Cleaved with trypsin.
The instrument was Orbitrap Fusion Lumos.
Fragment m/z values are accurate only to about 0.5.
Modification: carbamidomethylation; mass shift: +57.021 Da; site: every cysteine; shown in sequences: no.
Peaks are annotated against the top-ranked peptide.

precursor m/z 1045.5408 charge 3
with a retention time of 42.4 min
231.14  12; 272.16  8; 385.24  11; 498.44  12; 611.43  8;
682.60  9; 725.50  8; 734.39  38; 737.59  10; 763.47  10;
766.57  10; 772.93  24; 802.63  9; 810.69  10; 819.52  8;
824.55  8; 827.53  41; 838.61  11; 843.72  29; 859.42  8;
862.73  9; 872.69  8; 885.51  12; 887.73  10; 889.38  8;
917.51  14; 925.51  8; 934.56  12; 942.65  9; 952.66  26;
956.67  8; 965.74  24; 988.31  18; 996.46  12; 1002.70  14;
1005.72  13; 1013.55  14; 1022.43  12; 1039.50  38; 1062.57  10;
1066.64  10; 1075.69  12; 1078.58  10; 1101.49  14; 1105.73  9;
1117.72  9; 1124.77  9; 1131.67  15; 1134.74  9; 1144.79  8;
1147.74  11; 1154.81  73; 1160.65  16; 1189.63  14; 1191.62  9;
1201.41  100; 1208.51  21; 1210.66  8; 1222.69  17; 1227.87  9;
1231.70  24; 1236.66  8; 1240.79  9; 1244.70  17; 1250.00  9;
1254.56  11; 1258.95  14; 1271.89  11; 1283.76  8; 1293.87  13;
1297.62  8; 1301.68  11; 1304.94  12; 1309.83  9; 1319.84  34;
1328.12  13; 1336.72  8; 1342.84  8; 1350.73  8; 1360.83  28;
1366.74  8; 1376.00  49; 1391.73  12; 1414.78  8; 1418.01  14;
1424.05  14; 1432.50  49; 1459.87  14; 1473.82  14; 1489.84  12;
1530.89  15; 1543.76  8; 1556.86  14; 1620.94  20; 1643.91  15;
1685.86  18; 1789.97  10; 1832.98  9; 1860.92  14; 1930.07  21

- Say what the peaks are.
  y2 +PR (272.16), y4 +LI (498.44), y7 +SLE (827.53), y8 +D (942.65), y9 +A (1013.55), y10 +F (1160.65), y11 +A (1231.70), y12 +E (1360.83), y13 +V (1459.87), y14 +A (1530.89), y15 +L (1643.91), y22 2+ (1201.41), y23 2+ +D (1258.95), b6 (734.39), b8 +TV (934.56), b10 +SG (1078.58), b12 2+ +RE (682.60), b15 2+ +QLA (838.61), b17 2+ +VE (952.66), b18 2+ +A (988.31), b21 2+ +FAD (1154.81), b23 2+ +SL (1254.56), b26 2+ +ELI (1432.50), y8-NH3 (925.51), b13-H2O (1473.82), y3 or b3 (385.24), y25 2+ or b25 2+ (1376.00), parent-H2O 3+ (1039.50)

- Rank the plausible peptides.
  #1 LRDYADTVSGREQLAVEAFADSLELIPR (secure, 99%)

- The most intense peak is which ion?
  The signal at m/z 1201.41 is annotated y22 2+: the last 22 residues (TVSGREQLAVEAFADSLELIPR), charge 2+.

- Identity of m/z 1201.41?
  m/z 1201.41 is assigned as y22 2+, that is, the last 22 residues (TVSGREQLAVEAFADSLELIPR), charge 2+.

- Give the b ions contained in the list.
  b6, b8, b10, b12, b15, b17, b18, b21, b23 and b26.